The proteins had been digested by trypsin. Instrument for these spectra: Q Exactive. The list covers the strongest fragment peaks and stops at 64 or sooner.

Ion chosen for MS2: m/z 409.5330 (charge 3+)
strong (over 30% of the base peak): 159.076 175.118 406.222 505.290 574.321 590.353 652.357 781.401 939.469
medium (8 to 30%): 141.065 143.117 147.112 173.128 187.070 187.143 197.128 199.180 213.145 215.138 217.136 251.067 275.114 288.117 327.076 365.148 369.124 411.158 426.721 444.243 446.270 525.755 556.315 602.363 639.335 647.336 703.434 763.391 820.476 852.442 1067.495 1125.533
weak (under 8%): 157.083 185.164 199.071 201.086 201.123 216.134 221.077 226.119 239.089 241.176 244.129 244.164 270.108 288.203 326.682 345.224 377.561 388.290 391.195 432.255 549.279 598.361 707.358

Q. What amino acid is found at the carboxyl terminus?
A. Arginine, R.

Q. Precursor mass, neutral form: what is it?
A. The value is 1225.577 Da, the product of (m/z − 1.00728) and 3.

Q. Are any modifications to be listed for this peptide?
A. Modifications to report: none.

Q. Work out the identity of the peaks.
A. 175.118: y1 +R, 406.222: y3 +CK, 505.290: y4 +V, 652.357: y5 +F, 326.682: y5 2+, 781.401: y6 +E, 852.442: y7 +A, 426.721: y7 2+, 939.469: y8 +S, 1125.533: y10 +GE, 159.076: b2 +TG, 288.117: b3 +E, 763.391: y6-H2O, 525.755: y9-H2O 2+, 141.065: b2-H2O, 270.108: b3-H2O, 187.070: GE internal, 201.086: AE internal

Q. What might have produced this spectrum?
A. TGESAEFVCKR, probability 99%

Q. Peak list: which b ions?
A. b2 and b3.

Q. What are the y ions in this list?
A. y1, y3, y4, y5, y6, y7, y8 and y10.